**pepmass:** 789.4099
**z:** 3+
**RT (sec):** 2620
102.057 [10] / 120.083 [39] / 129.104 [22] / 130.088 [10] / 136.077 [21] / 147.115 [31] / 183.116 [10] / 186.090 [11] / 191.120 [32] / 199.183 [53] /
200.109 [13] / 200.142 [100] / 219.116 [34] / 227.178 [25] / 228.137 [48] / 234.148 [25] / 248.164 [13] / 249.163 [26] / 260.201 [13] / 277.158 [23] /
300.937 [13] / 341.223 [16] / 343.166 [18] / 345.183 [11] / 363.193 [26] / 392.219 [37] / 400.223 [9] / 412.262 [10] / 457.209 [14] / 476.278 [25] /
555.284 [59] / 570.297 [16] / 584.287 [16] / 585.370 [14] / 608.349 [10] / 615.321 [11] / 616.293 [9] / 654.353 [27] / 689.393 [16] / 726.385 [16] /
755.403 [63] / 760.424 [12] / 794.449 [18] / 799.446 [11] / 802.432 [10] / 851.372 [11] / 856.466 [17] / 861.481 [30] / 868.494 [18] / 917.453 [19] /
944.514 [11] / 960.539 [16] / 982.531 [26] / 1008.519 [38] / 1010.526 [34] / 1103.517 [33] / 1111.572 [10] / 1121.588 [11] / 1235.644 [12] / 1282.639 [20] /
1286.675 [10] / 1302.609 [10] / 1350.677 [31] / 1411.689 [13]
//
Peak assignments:
147.115  y1 +K
248.164  y2 +T
392.219  y4 +GS
555.284  y5 +Y
654.353  y6 +V
755.403  y7 +T
868.494  y8 +L
982.531  y9 +N
1111.572  y10 +E
1282.639  y12 +GN
1411.689  y13 +E
227.178  b2 +II
341.223  b3 +N
412.262  b4 +A
799.446  b8
856.466  b9 +G
129.104  y1-H2O
130.088  y1-NH3
199.183  a2
228.137  AGV internal
343.166  GVEG internal
400.223  INAT internal
102.057  immonium E
136.077  immonium Y
Proposed peptide: IINATSQAGVEGNENLTVYGSTK - very strong, 99%
Chemical formula: C100H164N28O38; Monoisotopic mass: 2365.1761 Da; Precursor error: +13.4 ppm; Bonds covered: 16 of 22; Neutral mass: 2365.208 Da; Order not fixed by the main ion series: T5-A8, G12-N13, G20-S21

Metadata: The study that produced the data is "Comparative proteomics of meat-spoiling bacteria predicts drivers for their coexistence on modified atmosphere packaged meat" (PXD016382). Experimental condition: material: bacterial cells; medium: meat simulation medium; time: exponential growth phase. Protease used: trypsin. Measured on Q Exactive HF-X (HCD).